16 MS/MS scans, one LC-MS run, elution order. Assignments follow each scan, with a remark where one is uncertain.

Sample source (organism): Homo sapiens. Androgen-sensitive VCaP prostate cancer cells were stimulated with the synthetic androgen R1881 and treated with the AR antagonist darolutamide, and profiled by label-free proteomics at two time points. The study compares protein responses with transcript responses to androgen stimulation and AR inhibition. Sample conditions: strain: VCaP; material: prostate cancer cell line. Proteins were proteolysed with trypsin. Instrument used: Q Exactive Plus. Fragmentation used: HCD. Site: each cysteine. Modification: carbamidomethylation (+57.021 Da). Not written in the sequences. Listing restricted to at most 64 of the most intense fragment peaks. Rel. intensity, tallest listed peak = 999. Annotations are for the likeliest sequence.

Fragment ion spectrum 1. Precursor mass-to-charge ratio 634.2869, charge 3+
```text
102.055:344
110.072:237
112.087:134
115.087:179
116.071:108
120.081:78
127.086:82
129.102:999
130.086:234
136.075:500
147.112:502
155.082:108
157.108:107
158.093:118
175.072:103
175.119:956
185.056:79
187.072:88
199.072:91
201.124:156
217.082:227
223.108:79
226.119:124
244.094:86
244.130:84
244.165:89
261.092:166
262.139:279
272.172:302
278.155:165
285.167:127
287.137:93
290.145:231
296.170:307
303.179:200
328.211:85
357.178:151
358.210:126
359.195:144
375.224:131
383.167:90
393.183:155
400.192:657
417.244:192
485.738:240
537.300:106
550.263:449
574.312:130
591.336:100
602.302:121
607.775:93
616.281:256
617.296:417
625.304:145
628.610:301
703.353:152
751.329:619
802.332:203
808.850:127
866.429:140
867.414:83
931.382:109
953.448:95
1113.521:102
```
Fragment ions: 175.119 is y1+ +R | 272.172 is y2+ +P | 591.336 is y4+ +YR | 296.170 is y4++ | 485.738 is y7++ +SYE | 550.263 is y8++ +E | 607.775 is y9++ +D | 751.329 is y12++ +GTE | 808.850 is y13++ +N(deam) | 285.167 is b2+ +RQ | 400.192 is b3+ +N(deam) | 802.332 is b7+ | 931.382 is b8+ +E | 157.108 is y1-H2O+ | 158.093 is y1-NH3+ | 574.312 is y4-NH3+ | 703.353 is y5-NH3+ | 866.429 is y6-NH3+ | 953.448 is y7-NH3+ | 383.167 is b3-NH3+ | 628.610 is parent-NH3+++ | 199.072 is int ES-H2O | 217.082 is int ES | 244.094 is int QN(deam) | 102.055 is E immonium | 112.087 is R-NH3 immonium | 136.075 is Y immonium
Candidates, best first:
#1 RQN(deam)GTEDESYEYRPR: 0.99
Molecular formula: C78H117N25O31 | Precursor neutral mass: 1899.839 Da

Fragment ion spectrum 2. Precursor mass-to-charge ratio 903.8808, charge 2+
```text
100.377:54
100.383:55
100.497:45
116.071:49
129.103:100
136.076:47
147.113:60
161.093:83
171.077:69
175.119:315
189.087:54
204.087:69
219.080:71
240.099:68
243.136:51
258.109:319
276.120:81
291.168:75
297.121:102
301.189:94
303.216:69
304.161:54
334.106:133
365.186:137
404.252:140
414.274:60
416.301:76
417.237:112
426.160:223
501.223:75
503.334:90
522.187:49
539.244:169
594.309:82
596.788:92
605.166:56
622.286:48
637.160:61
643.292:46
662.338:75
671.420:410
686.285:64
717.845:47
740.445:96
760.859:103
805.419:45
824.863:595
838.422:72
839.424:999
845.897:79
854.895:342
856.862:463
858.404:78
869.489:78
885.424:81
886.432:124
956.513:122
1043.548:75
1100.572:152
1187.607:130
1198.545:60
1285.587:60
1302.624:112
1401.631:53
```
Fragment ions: 175.119 is y1+ +R | 303.216 is y2+ +K | 416.301 is y3+ +L | 503.334 is y4+ +S | 671.420 is y6+ +PA | 838.422 is y7+ +S(ph) | 1198.545 is y11+ | 1285.587 is y12+ +S | 643.292 is y12++ | 189.087 is b2+ +ST | 276.120 is b3+ +S | 522.187 is b5+ +MD | 740.445 is y7-H3PO4+ | 869.489 is y8-H3PO4+ | 956.513 is y9-H3PO4+ | 1043.548 is y10-H3PO4+ | 1100.572 is y11-H3PO4+ | 1187.607 is y12-H3PO4+ | 594.309 is y12-H3PO4++ | 1302.624 is y13-H3PO4+ | 760.859 is y15-H3PO4++ | 171.077 is b2-H2O+ | 258.109 is b3-H2O+ | 161.093 is a2+ | 854.895 is parent-H3PO4++ | 334.106 is int SMD
Candidates, best first:
#1 STSMDSGSSES(ph)PASLKR: 0.99
Molecular formula: C67H116N21O33PS | Precursor neutral mass: 1805.747 Da

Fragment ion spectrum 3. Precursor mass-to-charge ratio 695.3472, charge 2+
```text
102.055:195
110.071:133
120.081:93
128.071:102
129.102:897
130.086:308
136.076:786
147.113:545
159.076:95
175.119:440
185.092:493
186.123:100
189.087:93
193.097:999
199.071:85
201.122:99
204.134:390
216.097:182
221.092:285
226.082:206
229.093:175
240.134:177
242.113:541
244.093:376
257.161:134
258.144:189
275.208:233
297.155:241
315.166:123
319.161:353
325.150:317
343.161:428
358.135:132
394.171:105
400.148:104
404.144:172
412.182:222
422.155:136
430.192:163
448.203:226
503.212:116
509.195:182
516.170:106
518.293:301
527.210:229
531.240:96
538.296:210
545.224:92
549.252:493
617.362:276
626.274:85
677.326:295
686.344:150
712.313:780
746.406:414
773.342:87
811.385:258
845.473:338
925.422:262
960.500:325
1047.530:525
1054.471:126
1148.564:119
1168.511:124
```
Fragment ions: 147.113 is y1+ +K | 275.208 is y2+ +K | 518.293 is y4+ +NE | 617.362 is y5+ +V | 746.406 is y6+ +E | 845.473 is y7+ +V | 960.500 is y8+ +D | 1047.530 is y9+ +S | 128.071 is b1+ +(fo)-V | 185.092 is b2+ +G | 242.113 is b3+ +G | 343.161 is b4+ +T | 430.192 is b5+ +S | 545.224 is b6+ +D | 129.102 is y1-H2O+ | 130.086 is y1-NH3+ | 325.150 is b4-H2O+ | 412.182 is b5-H2O+ | 527.210 is b6-H2O+ | 626.274 is b7-H2O+ | 315.166 is a4+ | 686.344 is parent-H2O++ | 216.097 is int GGT | 102.055 is E immonium
Candidates, best first:
#1 (fo)-VGGTSDVEVNEKK: 0.90
Molecular formula: C57H96N16O24 | Precursor neutral mass: 1388.680 Da

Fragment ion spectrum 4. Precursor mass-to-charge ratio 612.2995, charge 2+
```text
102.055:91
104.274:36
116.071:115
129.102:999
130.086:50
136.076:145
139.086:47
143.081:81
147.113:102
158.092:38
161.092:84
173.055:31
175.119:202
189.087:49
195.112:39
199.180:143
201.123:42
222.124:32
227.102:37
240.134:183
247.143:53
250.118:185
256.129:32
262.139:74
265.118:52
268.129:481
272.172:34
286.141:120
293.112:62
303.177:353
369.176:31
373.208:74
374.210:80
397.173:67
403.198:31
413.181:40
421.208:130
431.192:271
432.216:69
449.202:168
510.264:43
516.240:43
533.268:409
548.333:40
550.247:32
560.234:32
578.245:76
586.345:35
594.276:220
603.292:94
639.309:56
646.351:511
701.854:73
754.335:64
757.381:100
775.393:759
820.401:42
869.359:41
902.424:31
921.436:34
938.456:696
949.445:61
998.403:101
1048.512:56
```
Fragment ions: 175.119 is y1+ +R | 303.177 is y2+ +Q | 432.216 is y3+ +E | 533.268 is y4+ +T | 646.351 is y5+ +I | 775.393 is y6+ +E | 938.456 is y7+ +Y | 286.141 is b2+ +(fo)-EK | 449.202 is b3+ +Y | 578.245 is b4+ +E | 158.092 is y1-NH3+ | 516.240 is y4-NH3+ | 757.381 is y6-H2O+ | 268.129 is b2-H2O+ | 431.192 is b3-H2O+ | 560.234 is b4-H2O+ | 421.208 is a3+ | 550.247 is a4+ | 603.292 is parent-H2O++ | 265.118 is int YE-CO | 293.112 is int YE | 102.055 is E immonium | 136.076 is Y immonium
Candidates, best first:
#1 (fo)-EKYEITEQR: 0.70
#2 EK(fo)YEITEQR: 0.20
Precursor neutral mass: 1222.584 Da

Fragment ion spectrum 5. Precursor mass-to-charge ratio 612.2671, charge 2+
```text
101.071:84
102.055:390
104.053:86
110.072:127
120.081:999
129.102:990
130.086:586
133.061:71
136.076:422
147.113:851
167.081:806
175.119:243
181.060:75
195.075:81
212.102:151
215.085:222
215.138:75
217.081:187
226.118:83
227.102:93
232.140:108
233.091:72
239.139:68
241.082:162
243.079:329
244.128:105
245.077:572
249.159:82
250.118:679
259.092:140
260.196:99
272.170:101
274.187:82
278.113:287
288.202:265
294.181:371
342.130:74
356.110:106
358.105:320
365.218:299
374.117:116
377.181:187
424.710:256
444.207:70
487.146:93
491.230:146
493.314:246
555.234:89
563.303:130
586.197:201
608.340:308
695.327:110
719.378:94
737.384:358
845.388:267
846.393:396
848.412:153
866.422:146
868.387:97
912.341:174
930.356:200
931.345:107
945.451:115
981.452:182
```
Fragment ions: no assignments
Candidates, best first: unidentified
Precursor neutral mass: 1222.520 Da

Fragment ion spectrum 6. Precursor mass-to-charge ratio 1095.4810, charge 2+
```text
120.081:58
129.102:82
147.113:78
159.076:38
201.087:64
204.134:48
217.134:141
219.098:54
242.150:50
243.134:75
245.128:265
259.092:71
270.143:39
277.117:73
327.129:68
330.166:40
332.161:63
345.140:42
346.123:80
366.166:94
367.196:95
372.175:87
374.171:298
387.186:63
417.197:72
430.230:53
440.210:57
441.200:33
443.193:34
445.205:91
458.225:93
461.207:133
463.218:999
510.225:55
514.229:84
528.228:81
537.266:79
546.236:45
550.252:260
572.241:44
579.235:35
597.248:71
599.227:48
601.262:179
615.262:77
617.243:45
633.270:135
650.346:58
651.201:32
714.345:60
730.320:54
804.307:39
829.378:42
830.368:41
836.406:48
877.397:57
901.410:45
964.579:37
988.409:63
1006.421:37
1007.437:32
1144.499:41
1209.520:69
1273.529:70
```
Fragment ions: 147.113 is y1+ +K | 204.134 is y2+ +G | 367.196 is y3+ +Y | 514.229 is y4+ +M(ox) | 601.262 is y5+ +S | 714.345 is y6+ +I | 829.378 is y7+ +D | 1144.499 is y10+ +N(deam)EA | 1273.529 is y11+ +E | 345.140 is b4+ | 458.225 is b5+ +L | 129.102 is y1-H2O+ | 537.266 is y5-CH4SO+ | 650.346 is y6-CH4SO+ | 1209.520 is y11-CH4SO+ | 327.129 is b4-H2O+ | 440.210 is b5-H2O+ | 159.076 is a2+ | 430.230 is a5+
Candidates, best first:
#1 ADTGLDDDIEN(deam)EADISM(ox)YGK as its M+1 isotope: 0.65
#2 ADTGLDDDIENEADISM(ox)YGK as its M+2 isotope: 0.25
Precursor neutral mass: 2188.947 Da (M+1 peak)

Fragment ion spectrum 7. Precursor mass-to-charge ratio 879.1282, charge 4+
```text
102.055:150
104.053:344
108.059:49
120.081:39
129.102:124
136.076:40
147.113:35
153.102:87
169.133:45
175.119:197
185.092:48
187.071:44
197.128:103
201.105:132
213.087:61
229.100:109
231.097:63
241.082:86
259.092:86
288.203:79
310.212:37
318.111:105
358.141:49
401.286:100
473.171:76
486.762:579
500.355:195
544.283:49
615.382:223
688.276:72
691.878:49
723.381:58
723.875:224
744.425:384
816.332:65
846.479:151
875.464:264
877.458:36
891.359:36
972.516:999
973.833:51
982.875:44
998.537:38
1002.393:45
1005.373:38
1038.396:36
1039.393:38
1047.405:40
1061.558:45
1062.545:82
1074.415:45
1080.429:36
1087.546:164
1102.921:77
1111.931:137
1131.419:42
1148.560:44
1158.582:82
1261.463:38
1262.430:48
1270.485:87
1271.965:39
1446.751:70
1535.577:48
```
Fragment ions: 175.119 is y1+ +R | 288.203 is y2+ +I | 401.286 is y3+ +I | 500.355 is y4+ +V | 615.382 is y5+ +D | 744.425 is y6+ +E | 875.464 is y7+ +M | 972.516 is y8+ +P | 486.762 is y8++ | 1087.546 is y9+ +D | 1158.582 is y10+ +A | 259.092 is b2+ +EE | 891.359 is b8+ | 1535.577 is b14+ | 1047.405 is b19++ | 1111.931 is b20++ +E | 1270.485 is b23++ +MAD | 241.082 is b2-H2O+ | 1002.393 is b9-H2O+ | 1131.419 is b10-H2O+ | 1261.463 is b11-NH3+ | 1038.396 is b19-H2O++ | 1102.921 is b20-H2O++ | 102.055 is a1+ | 231.097 is a2+ | 185.092 is int DP-CO | 187.071 is int AD | 201.105 is int PM-CO | 213.087 is int DP | 229.100 is int PM | 318.111 is int MAD | 358.141 is int PME | 473.171 is int DPME | 104.053 is M immonium
Candidates, best first:
#1 EEADGNKM(ox)EEEEGAKGEDEEMADPMEDVIIR as its M+2 isotope: 0.99
Molecular formula: C140H223N37O62S3 | Precursor neutral mass: 3512.484 Da (M+2 peak)

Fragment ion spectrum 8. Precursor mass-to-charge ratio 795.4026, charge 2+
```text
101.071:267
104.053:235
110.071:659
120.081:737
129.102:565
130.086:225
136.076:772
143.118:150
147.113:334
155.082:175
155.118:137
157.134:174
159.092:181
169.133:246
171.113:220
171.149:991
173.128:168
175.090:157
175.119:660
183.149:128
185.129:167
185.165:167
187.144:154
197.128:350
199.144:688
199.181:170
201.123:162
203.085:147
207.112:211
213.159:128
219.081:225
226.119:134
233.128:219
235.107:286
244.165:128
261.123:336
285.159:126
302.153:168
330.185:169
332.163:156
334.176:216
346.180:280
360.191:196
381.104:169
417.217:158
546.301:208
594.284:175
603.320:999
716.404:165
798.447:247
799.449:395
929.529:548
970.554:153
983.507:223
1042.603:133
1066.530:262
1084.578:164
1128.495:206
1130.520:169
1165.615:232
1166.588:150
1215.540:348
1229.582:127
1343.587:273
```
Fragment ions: 175.119 is y1+ +R | 983.507 is y9+ | 1130.520 is y10+ +M(ox) | 1229.582 is y11+ +V | 261.123 is b2+ +YP | 360.191 is b3+ +V | 1066.530 is y10-CH4SO+ | 233.128 is a2+ | 104.053 is M immonium | 136.076 is Y immonium
Candidates, best first:
#1 YPVVM(ox)STYLGVMGR as its M+1 isotope: 0.30
Precursor neutral mass: 1588.791 Da (M+1 peak)

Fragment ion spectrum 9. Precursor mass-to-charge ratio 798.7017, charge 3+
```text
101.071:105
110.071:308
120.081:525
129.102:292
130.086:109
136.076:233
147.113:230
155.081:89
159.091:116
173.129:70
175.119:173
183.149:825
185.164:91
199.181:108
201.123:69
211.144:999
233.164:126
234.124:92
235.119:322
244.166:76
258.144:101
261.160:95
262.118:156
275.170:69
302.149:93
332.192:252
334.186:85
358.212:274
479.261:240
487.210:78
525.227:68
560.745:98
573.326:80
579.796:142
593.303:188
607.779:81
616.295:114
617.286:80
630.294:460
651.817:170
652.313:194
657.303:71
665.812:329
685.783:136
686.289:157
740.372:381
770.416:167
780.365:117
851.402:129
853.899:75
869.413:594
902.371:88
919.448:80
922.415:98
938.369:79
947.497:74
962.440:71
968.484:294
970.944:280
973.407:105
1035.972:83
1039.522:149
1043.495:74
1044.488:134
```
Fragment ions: 147.113 is y1+ +K | 261.160 is y2+ +N | 358.212 is y3+ +P | 851.402 is y7+ | 686.289 is y11++ | 129.102 is y1-H2O+ | 130.086 is y1-NH3+ | 110.071 is H immonium
Candidates, best first:
#1 NSKSPEEHLEEMMKMM(ox)SPNK as its M+1 isotope: 0.20
#2 NSKSPEEHLEEMMKM(ox)MSPNK as its M+1 isotope: 0.15
Precursor neutral mass: 2393.083 Da (M+1 peak)

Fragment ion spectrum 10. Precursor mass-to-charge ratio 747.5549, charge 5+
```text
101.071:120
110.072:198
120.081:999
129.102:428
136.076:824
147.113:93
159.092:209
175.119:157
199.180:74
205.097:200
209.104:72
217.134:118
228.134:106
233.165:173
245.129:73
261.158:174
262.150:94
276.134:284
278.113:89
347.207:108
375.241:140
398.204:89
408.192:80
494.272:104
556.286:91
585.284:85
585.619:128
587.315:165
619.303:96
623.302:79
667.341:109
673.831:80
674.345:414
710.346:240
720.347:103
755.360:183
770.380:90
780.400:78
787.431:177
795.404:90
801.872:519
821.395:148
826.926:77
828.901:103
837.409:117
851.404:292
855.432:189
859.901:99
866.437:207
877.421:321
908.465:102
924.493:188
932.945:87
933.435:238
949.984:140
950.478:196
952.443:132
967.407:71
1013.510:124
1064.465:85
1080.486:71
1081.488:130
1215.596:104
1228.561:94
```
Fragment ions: 175.119 is y1+ +R | 262.150 is y2+ +S | 375.241 is y3+ +L | 587.315 is y5+ +PD | 674.345 is y6+ +S | 787.431 is y7+ +I | 924.493 is y8+ +H | 1215.596 is y10+ +YQ | 673.831 is y11++ +M | 755.360 is y12++ +Y | 828.901 is y13++ +F | 877.421 is y14++ +P | 585.284 is y14+++ | 623.302 is y15+++ +N | 619.303 is b12++ | 801.872 is b15++ +SYD | 851.404 is b16++ +V | 932.945 is b17++ +Y | 1081.488 is b28+++ | 245.129 is y2-NH3+ | 278.113 is int YN | 408.192 is int PFY | 101.071 is Q immonium | 110.072 is H immonium | 120.081 is F immonium | 136.076 is Y immonium | 585.619 is y14+++ iso1
Candidates, best first:
#1 KVELSSSSQHGPSYDVYNPFYMYQHISPDLSR as its M+2 isotope: 0.75
#2 KVELSSSSQHGPSYDVYN(deam)PFYMYQHISPDLSR as its M+1 isotope: 0.25
Precursor neutral mass: 3732.738 Da (M+2 peak)

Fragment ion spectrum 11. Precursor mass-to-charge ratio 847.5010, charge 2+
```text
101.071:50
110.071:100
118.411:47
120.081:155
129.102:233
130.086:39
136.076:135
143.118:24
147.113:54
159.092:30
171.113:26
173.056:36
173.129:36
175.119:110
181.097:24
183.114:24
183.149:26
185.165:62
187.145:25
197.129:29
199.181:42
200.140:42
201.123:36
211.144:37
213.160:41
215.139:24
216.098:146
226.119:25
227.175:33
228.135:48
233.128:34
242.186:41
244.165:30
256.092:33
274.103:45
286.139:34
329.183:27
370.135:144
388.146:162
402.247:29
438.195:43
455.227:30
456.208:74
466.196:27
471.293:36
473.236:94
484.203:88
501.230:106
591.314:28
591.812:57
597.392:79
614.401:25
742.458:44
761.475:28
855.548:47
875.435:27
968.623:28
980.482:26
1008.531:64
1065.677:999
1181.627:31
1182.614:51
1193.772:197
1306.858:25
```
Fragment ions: 175.119 is y1+ +R | 402.247 is y3+ +NI | 614.401 is y5+ +VI | 742.458 is y6+ +Q | 855.548 is y7+ +L | 968.623 is y8+ +I | 1065.677 is y9+ +P | 1193.772 is y10+ +K | 597.392 is y10++ | 1306.858 is y11+ +I | 761.475 is y13++ +TN | 173.056 is b2+ +GD | 274.103 is b3+ +T | 388.146 is b4+ +N | 501.230 is b5+ +I | 256.092 is b3-H2O+ | 370.135 is b4-H2O+ | 484.203 is b5-NH3+ | 473.236 is a5+ | 183.149 is int PI-CO | 185.165 is int VI-CO | 199.181 is int IL-CO | 200.140 is int NI-CO | 211.144 is int PI | 213.160 is int VI | 216.098 is int TN | 227.175 is int IL | 228.135 is int NI | 242.186 is int IK | 329.183 is int TNI | 101.071 is Q immonium
Candidates, best first:
#1 GDTNIKPILQVINIR: 0.99
Molecular formula: C75H132N22O22 | Precursor neutral mass: 1692.987 Da

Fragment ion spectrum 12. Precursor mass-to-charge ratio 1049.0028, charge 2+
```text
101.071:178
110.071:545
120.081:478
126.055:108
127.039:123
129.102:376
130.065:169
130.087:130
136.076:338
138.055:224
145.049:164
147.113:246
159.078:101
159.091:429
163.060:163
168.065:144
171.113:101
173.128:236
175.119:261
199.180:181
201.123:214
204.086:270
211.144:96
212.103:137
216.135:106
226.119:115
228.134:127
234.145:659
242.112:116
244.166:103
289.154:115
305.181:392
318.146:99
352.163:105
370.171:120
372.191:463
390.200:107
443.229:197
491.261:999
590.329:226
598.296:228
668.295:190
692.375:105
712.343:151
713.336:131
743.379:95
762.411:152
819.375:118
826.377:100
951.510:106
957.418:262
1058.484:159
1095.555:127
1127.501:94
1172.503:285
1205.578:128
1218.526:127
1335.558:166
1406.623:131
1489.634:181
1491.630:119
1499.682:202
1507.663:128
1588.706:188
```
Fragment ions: 147.113 is y1+ +K | 234.145 is y2+ +S | 305.181 is y3+ +A | 491.261 is y4+ +W | 590.329 is y5+ +V | 762.411 is y7+ +AT | 1499.682 is y13+ | 289.154 is b2+ +(fo)-LF | 390.200 is b3+ +T | 598.296 is b5+ +AH | 712.343 is b6+ +N | 826.377 is b7+ +N | 957.418 is b8+ +M | 1058.484 is b9+ +T | 1172.503 is b10+ +N | 1335.558 is b11+ +Y | 668.295 is b11++ | 1406.623 is b12+ +A | 1507.663 is b13+ +T | 129.102 is y1-H2O+ | 130.087 is y1-NH3+ | 216.135 is y2-H2O+ | 372.191 is b3-H2O+ | 443.229 is b4-H2O+ | 1489.634 is b13-H2O+ | 1588.706 is b14-H2O+ | 173.128 is int TV-CO | 201.123 is int TV | 110.071 is H immonium | 120.081 is F immonium | 136.076 is Y immonium | 159.091 is W immonium
Candidates, best first:
#1 (fo)-LFTAHNNMTNYATVWASK: 0.80
Precursor neutral mass: 2095.991 Da

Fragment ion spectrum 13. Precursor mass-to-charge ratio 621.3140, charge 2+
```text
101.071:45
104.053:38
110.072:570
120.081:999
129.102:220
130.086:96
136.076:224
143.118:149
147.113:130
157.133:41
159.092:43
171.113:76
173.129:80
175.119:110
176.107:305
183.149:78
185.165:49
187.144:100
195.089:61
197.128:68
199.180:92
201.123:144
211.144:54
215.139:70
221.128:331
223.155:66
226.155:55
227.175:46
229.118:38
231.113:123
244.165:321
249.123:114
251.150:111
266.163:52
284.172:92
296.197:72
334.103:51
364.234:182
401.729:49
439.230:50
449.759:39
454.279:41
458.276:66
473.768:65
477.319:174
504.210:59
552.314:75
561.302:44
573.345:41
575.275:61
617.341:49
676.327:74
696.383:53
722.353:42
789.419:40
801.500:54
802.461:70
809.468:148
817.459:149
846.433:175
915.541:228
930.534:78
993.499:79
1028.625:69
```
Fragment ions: 147.113 is y1+ +K | 244.165 is y2+ +P | 561.302 is y4+ +W(diox)V | 676.327 is y5+ +D | 789.419 is y6+ +L | 846.433 is y7+ +G | 993.499 is y8+ +F | 249.123 is b2+ +FT | 129.102 is y1-H2O+ | 130.086 is y1-NH3+ | 226.155 is y2-H2O+ | 231.113 is b2-H2O+ | 221.128 is a2+ | 504.210 is int GLDW(diox) | 120.081 is F immonium | 159.092 is W immonium
Candidates, best first:
#1 FTFGLDW(diox)VPK: 0.90
Molecular formula: C61H84N12O16 | Precursor neutral mass: 1240.613 Da

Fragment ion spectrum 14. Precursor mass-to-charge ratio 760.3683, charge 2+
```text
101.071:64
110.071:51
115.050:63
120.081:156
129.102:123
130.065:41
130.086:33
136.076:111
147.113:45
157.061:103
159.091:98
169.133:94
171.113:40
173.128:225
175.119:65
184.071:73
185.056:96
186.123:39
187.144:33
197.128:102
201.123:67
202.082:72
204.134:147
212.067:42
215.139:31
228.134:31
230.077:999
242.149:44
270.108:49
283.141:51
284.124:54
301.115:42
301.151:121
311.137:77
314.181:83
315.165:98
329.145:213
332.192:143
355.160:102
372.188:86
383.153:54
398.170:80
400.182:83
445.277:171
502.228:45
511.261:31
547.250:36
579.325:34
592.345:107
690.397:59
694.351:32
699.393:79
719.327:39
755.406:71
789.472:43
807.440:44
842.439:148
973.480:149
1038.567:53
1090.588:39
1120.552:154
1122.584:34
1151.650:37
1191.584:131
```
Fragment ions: 147.113 is y1+ +K | 204.134 is y2+ +G | 332.192 is y3+ +Q | 445.277 is y4+ +L | 592.345 is y5+ +F | 755.406 is y6+ +Y | 842.439 is y7+ +S | 973.480 is y8+ +M | 1120.552 is y9+ +F | 1191.584 is y10+ +A | 230.077 is b2+ +NN(deam) | 329.145 is b3+ +V | 400.182 is b4+ +A | 547.250 is b5+ +F | 129.102 is y1-H2O+ | 130.086 is y1-NH3+ | 186.123 is y2-H2O+ | 314.181 is y3-H2O+ | 315.165 is y3-NH3+ | 212.067 is b2-H2O+ | 311.137 is b3-H2O+ | 383.153 is b4-NH3+ | 202.082 is a2+ | 301.151 is a3+ | 372.188 is a4+ | 171.113 is int VA | 242.149 is int LQ | 398.170 is int SYF | 101.071 is Q immonium | 120.081 is F immonium | 136.076 is Y immonium
Candidates, best first:
#1 NN(deam)VAFMSYFLQGK: 0.75
#2 N(deam)NVAFMSYFLQGK: 0.25
Precursor neutral mass: 1518.722 Da

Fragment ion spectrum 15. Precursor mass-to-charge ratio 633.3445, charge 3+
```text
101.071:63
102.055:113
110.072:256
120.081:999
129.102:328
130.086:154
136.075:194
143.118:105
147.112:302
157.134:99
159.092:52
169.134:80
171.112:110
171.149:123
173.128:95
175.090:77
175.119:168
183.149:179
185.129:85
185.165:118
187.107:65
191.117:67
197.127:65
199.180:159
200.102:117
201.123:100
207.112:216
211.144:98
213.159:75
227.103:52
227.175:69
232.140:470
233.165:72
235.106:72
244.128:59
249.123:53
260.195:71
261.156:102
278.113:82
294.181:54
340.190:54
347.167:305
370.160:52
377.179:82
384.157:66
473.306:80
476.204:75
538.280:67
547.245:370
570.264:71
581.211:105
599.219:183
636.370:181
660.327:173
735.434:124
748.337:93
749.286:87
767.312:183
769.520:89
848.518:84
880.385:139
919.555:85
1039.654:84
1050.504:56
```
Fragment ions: 147.112 is y1+ +K | 260.195 is y2+ +L | 473.306 is y4+ +NV | 636.370 is y5+ +Y | 735.434 is y6+ +V | 848.518 is y7+ +L | 919.555 is y8+ +A | 599.219 is b4+ | 767.312 is b6+ +PA | 384.157 is b6++ | 880.385 is b7+ +I | 1050.504 is b9+ +VA | 129.102 is y1-H2O+ | 130.086 is y1-NH3+ | 581.211 is b4-H2O+ | 102.055 is a1+ | 377.179 is int VYN | 110.072 is H immonium | 136.075 is Y immonium | 159.092 is W immonium
Candidates, best first:
#1 EHW(diox)NPAIVALVYNVLK: 0.85
Molecular formula: C89H136N22O24 | Precursor neutral mass: 1897.012 Da

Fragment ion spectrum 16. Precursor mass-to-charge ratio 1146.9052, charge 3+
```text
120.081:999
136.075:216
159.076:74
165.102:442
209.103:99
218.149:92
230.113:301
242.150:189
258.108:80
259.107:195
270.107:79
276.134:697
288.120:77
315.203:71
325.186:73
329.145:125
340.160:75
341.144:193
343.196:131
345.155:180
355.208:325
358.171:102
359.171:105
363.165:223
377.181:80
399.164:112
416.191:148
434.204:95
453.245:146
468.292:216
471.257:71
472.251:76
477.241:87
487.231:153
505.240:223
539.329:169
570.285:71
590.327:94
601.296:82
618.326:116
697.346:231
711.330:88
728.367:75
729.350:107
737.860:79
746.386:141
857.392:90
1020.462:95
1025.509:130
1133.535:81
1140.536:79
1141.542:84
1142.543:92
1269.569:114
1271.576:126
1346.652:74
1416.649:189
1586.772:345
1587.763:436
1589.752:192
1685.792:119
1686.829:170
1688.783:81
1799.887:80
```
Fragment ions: 218.149 is y2+ +AK | 355.208 is y3+ +H | 468.292 is y4+ +I | 539.329 is y5+ +A | 1346.652 is y24++ | 276.134 is b2+ +FQ | 363.165 is b3+ +S | 434.204 is b4+ +A | 505.240 is b5+ +A | 618.326 is b6+ +I | 746.386 is b8+ +GA | 259.107 is b2-NH3+ | 345.155 is b3-H2O+ | 416.191 is b4-H2O+ | 487.231 is b5-H2O+ | 601.296 is b6-NH3+ | 728.367 is b8-H2O+ | 729.350 is b8-NH3+ | 477.241 is a5+ | 590.327 is a6+ | 159.076 is int SA | 209.103 is int HA | 230.113 is int SAA | 242.150 is int LQ | 258.108 is int QE | 270.107 is int EAS-H2O | 288.120 is int EAS | 329.145 is int QEA | 343.196 is int SAAI | 358.171 is int QSAA | 120.081 is F immonium | 136.075 is Y immonium
Candidates, best first:
#1 FQSAAIGALQEASEAYLVGLFEDTNLCAIHAK as its M+1 isotope: 0.50
#2 FQSAAIGALQEASEAYLVGLFEDTN(deam)LCAIHAK: 0.20
Precursor neutral mass: 3437.694 Da (M+1 peak)